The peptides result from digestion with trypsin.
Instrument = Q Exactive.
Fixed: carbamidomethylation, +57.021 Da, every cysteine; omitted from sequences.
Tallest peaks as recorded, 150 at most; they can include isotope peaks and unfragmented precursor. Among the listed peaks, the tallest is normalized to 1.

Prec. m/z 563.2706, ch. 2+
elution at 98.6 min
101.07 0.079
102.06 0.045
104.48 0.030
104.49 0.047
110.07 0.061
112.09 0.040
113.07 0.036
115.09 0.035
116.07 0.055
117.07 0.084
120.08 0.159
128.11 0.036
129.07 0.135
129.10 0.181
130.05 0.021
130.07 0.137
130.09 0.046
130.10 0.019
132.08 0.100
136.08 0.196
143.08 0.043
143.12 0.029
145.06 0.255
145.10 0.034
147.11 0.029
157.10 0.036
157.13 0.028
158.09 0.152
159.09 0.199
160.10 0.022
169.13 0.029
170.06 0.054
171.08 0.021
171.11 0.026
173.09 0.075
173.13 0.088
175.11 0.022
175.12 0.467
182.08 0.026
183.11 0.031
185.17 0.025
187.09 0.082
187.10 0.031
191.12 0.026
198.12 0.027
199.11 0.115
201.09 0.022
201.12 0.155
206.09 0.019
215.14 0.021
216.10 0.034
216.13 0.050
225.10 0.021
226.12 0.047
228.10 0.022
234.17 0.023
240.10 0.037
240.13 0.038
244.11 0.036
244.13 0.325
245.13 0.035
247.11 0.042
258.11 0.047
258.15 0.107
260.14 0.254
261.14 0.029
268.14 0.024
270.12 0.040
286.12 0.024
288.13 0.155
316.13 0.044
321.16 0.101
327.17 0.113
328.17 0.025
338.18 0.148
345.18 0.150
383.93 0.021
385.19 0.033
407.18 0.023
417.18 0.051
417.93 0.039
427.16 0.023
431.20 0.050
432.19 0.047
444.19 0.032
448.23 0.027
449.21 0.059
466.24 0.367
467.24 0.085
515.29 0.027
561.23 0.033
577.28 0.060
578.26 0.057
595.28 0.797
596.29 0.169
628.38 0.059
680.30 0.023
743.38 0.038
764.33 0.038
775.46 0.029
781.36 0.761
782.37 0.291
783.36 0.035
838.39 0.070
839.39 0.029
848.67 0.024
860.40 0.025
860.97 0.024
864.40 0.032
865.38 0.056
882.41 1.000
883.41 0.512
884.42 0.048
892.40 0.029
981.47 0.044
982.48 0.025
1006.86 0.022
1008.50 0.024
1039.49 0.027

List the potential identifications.
SGVTWEQYR
Reliability: 0.99

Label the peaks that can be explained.
y6 = 882.41, y4 = 595.28, y5 = 781.36, y6 M+1 = 883.41, y1 = 175.12, y3 = 466.24, b3 = 244.13, y5 M+1 = 782.37, b2 = 145.06, internal-TW-CO = 260.14, imm W = 159.09, imm Y = 136.08, internal-GV-CO = 129.10, y4 M+1 = 596.29, internal-VT = 201.12, internal-TW = 288.13, y1-NH3 = 158.09, b4 = 345.18, y2 = 338.18, b4-H2O = 327.17, internal-GVT = 258.15, y2-NH3 = 321.16, internal-VT-CO = 173.13, y3 M+1 = 467.24, a2 = 117.07, imm Q = 101.07, y4-H2O = 577.28, y3-NH3 = 449.21, y4-NH3 = 578.26, y6-NH3 = 865.38, internal-TWE = 417.18, a3 = 216.13, y6 M+2 = 884.42, b3-H2O = 226.12, internal-EQ = 258.11, imm E = 102.06, internal-WE = 316.13, imm R-NH3 = 112.09, internal-TW-H2O = 270.12, internal-GVT-H2O = 240.13, y5-NH3 = 764.33, internal-EQ-H2O = 240.10, internal-GV = 157.10, b3 M+1 = 245.13, y5 M+2 = 783.36, internal-WEQ = 444.19, y6-H2O = 864.40, internal-VT-H2O = 183.11, internal-TW-CO M+1 = 261.14, y3-H2O = 448.23, imm W M+1 = 160.10

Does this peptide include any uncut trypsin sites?
None present.

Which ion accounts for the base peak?
The ion y6 gives the peak at m/z 882.41; it corresponds to the last 6 residues (TWEQYR), charge 1+.

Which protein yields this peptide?
Chaperone SurA (surA, Q7WG19), residues 150 to 158.

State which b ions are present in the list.
b2, b3 and b4.